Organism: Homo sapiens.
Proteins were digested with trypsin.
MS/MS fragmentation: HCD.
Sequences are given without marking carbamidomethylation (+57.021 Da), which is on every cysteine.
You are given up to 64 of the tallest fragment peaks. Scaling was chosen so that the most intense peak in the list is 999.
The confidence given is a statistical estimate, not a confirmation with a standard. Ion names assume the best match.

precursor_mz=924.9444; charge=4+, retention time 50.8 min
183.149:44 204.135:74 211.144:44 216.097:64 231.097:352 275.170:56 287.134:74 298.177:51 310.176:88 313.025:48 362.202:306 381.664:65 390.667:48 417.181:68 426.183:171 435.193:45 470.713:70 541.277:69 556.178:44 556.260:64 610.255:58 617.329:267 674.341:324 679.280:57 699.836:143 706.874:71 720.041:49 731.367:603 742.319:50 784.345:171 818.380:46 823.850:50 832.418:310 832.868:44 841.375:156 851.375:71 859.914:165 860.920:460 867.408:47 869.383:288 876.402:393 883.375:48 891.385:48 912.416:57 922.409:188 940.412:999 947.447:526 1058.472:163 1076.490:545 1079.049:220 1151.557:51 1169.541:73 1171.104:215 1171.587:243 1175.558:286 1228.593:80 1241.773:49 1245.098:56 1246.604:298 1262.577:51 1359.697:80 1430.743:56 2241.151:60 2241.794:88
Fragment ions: 204.135 y_2 +GK; 275.170 y_3 +A; 362.202 y_4 +S; 617.329 y_7 +PSA; 674.341 y_8 +G; 731.367 y_9 +G; 832.418 y_10 +T; 947.447 y_11 +D; 1076.490 y_12 +E; 1175.558 y_13 +V; 1246.604 y_14 +A; 1359.697 y_15 +L; 610.255 b_7; 869.383 b_10 +STA; 435.193 b_10++; 940.412 b_11 +A; 470.713 b_11++; 841.375 b_18++; 1169.541 b_25++; 1058.472 y_12-H2O; 1228.593 y_14-H2O; 679.280 b_8-H2O; 390.667 b_9-H2O++; 851.375 b_10-H2O; 426.183 b_10-H2O++; 922.409 b_11-H2O; 912.416 a_11; 183.149 PL-CO internal; 211.144 PL internal; 216.097 TGG internal; 287.134 ASAG internal; 298.177 PLS internal; 556.260 PLSEE internal
Possible identities:
1. GHGDTAASTAAPLSEEGEVTSGLQALAVEDTGGPSASAGK: 0.90
Monoisotopic mass: 3695.7398 Da
Precursor mass error: +2.3 ppm
From protein: PAXIP1-associated glutamate-rich protein 1 (PAGR1, Q9BTK6)
Taxon: Homo sapiens
Precursor neutral mass: 3695.748 Da